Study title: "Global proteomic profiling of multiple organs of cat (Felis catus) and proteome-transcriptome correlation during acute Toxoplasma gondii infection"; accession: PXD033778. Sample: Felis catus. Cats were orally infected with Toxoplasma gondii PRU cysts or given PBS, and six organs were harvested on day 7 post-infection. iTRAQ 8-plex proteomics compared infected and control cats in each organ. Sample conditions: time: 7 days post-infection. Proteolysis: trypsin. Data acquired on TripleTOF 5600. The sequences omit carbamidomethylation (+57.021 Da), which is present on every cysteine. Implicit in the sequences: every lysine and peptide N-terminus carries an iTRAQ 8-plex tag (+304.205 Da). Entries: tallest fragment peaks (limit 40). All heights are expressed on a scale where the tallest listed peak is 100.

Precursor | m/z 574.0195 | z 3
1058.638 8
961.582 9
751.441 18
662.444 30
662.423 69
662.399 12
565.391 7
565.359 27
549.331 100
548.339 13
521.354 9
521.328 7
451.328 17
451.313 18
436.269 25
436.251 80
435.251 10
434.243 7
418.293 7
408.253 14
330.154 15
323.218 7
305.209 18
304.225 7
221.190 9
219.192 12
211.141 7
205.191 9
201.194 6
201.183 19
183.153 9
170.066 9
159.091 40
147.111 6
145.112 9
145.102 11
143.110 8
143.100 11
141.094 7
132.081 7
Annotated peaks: 451.31 y(1) +K; 565.36 y(2) +N; 751.44 y(3) +W; 961.58 y(5) +PL; 1058.64 y(6) +P; 436.25 b(1) +M; 549.33 b(2) +L; 662.42 b(3) +L; 548.34 y(2)-17; 408.25 a(1); 159.09 imm(W)
Ranked matches:
* MLLPPLWNK, 99%
PTMs: only the fixed ones | Molecular formula: C68[13C]14H134N18[15N]2O17S | Calculated mass: 1719.0367 Da | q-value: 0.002 | From protein: WDFY family member 4 (WDFY4, A0ABI7WG71) | Residues: 2897-2905 | Taxon: Felis catus